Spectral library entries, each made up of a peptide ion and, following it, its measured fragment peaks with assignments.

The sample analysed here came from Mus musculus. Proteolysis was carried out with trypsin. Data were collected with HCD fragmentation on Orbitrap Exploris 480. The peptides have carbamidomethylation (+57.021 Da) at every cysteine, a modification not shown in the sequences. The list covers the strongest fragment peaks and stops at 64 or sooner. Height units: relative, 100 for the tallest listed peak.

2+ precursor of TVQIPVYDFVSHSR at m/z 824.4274
110.07	29	imm(H)
120.08	5	imm(F)
129.07	3	?
129.10	9	?
130.09	4	?
134.07	4	?
136.08	4	imm(Y)
147.11	9	?
169.13	8	internal PV-CO
173.13	25	a2
175.12	7	y1
196.14	3	?
197.13	11	internal PV
201.12	27	b2
209.10	7	?
213.09	4	?
214.15	14	internal QI-CO
221.13	5	?
228.13	4	internal VQ
242.15	6	internal QI
244.16	4	?
258.14	4	?
280.16	3	?
285.13	3	?
324.13	5	?
329.18	59	b3
363.19	3	?
368.17	4	?
377.20	8	?
386.18	19	?
442.27	4	b4
443.17	4	?
457.22	5	?
475.22	3	internal PVYD
486.24	5	y4
571.27	5	?
572.25	8	?
589.28	32	?
603.80	9	y10(2+)
685.33	5	?
700.33	8	?
702.37	3	?
732.38	18	y6
803.41	4	?
811.37	4	?
847.40	7	y7
849.41	5	?
928.40	4	?
946.41	4	?
963.45	6	?
996.47	4	?
1010.47	12	y8
1031.51	4	?
1032.48	3	?
1053.50	16	?
1109.54	5	y9
1166.58	10	?
1188.59	3	y10-H2O
1189.57	7	y10-NH3
1191.56	9	?
1206.59	100	y10
1262.59	8	?
1319.67	7	y11
1320.68	7	y11 13C
Probability correct: 99%

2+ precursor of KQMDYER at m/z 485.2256
110.07	27	?
112.09	9	imm(R-NH3)
115.09	6	?
129.07	8	?
129.10	60	?
130.09	10	?
131.08	6	?
136.08	66	imm(Y)
147.11	20	?
157.06	6	?
158.09	12	y1-NH3
159.08	14	?
167.08	11	?
175.12	53	y1
195.08	8	?
196.14	10	?
202.09	10	?
223.15	32	?
224.16	33	?
234.15	8	?
240.13	9	b2-NH3
241.08	17	?
244.16	7	?
247.11	100	?
251.15	30	?
252.15	42	?
255.14	12	?
258.15	6	?
265.12	59	?
272.17	10	?
275.10	16	?
275.21	6	?
286.15	6	y2-H2O
293.11	7	?
303.18	68	?
356.70	16	?
401.18	7	?
407.23	6	?
418.20	44	?
438.20	8	?
442.23	7	?
454.69	7	?
467.22	23	y3
468.20	9	?
475.70	6	?
476.21	6	precursor-H2O(2+)
476.70	7	precursor-NH3(2+)
496.25	7	?
529.24	17	?
547.25	55	?
582.25	10	y4
615.35	12	?
620.28	14	?
640.27	13	?
658.28	26	?
676.29	60	?
712.40	28	?
713.28	32	y5
714.30	10	?
746.35	8	?
823.32	7	y6-H2O
824.32	13	y6-NH3
839.36	6	?
841.34	34	y6
Probability correct: 98%